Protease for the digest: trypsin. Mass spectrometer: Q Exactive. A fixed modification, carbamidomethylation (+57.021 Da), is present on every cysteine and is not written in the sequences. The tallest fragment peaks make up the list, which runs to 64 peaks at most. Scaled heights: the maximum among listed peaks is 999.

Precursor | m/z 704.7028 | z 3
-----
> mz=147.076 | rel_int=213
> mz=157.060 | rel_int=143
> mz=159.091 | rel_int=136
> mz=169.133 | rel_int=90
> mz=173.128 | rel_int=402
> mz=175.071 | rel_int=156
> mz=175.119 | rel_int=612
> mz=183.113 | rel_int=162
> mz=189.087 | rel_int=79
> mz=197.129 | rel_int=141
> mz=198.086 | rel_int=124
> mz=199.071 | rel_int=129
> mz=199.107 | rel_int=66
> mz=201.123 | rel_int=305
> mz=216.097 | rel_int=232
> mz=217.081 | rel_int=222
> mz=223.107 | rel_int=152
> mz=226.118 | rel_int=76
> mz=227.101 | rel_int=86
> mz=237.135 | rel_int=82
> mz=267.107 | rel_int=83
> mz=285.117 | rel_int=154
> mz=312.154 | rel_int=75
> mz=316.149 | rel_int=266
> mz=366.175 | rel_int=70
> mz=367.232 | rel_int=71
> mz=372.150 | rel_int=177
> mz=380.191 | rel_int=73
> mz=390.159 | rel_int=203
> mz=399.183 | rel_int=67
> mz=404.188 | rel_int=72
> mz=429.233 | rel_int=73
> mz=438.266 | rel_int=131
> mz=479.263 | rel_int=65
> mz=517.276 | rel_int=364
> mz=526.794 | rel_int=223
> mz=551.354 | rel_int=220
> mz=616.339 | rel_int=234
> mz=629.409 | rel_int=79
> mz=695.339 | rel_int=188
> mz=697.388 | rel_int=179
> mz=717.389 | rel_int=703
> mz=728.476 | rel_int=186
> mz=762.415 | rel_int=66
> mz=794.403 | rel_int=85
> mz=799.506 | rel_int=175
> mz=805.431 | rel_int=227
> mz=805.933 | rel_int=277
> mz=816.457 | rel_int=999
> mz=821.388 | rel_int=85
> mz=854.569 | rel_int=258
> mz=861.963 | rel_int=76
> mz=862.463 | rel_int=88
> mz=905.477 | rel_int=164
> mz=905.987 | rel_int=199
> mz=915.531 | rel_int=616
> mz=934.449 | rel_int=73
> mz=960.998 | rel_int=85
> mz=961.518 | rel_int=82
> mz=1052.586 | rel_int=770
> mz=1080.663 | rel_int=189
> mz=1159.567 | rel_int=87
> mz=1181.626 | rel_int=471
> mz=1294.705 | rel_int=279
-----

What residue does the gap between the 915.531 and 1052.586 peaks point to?
Difference 137.055, in line with histidine (H) (residue mass 137.059).

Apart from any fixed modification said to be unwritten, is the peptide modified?
None.

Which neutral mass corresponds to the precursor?
Evaluating 3 × (m/z − 1.00728) gives 2111.087 Da.

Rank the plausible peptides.
SSQSLSEVLEHVVTVLNDR (confidence 99%)

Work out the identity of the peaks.
a2 (147.076) | b2-H2O (157.060) | internal SL-CO (173.128) | b2 (175.071) | y1 (175.119) | internal SL-H2O (183.113) | internal SE-CO (189.087) | internal SQ-H2O (198.086) | internal SE-H2O (199.071) | internal SL (201.123) | internal SQ (216.097) | internal SE (217.081) | internal HV (237.135) | internal EH (267.107) | b3-H2O (285.117) | internal SEV (316.149) | internal EHV (366.175) | b4-H2O (372.150) | internal LEH (380.191) | b4 (390.159) | y3 (404.188) | internal LSEV (429.233) | internal VLEH (479.263) | y4 (517.276) | y9²⁺ (526.794) | y5 (616.339) | y12²⁺ (697.388) | y6 (717.389) | y14²⁺ (805.431) | y14²⁺ isotope (805.933) | y7 (816.457) | y15²⁺ (861.963) | y15²⁺ isotope (862.463) | y16²⁺ (905.477) | y8 (915.531) | y9 (1052.586) | y10 (1181.626) | y11 (1294.705)